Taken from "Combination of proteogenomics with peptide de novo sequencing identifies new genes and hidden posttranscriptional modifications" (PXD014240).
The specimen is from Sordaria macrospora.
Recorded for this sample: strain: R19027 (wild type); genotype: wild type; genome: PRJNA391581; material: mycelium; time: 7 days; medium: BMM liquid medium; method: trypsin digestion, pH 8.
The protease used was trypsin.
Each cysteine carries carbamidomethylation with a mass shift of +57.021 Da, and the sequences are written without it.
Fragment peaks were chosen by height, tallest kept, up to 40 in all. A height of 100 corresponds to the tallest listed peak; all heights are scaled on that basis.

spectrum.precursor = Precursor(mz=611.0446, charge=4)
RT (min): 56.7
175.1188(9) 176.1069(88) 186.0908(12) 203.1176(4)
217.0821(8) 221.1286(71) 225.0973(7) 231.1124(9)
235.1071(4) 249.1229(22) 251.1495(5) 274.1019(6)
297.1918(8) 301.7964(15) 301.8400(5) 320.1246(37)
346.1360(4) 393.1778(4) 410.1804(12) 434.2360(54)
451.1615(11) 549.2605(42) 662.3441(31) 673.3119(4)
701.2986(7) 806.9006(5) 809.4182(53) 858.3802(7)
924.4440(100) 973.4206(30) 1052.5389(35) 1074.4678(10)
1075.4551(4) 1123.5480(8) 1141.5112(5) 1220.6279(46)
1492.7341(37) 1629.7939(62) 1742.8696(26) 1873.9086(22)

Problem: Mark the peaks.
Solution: 175.1188 [y1], 217.0821 [internal TD], 221.1286 [a2], 225.0973 [internal HS], 231.1124 [b2-H2O], 249.1229 [b2], 251.1495 [internal IH], 274.1019 [internal TDG], 297.1918 [internal PAK], 320.1246 [internal DGF], 346.1360 [b3-H2O], 410.1804 [internal HSGQ], 434.2360 [y4], 451.1615 [internal DGFM], 549.2605 [y5], 662.3441 [y6], 806.9006 [y15-NH3²⁺], 809.4182 [y7], 924.4440 [y8], 1052.5389 [y9], 1075.4551 [b10-H2O], 1220.6279 [y11], 1492.7341 [y14], 1629.7939 [y15], 1742.8696 [y16], 1873.9086 [y17]

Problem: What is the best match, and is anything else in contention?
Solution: FTDGFMIHSGQPAKDFIDSATR
Confidence in the match: 99%

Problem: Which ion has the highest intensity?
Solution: The peak at m/z 924.4440 is y8: the last 8 residues (DFIDSATR), charge 1+.

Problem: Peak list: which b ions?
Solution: b2.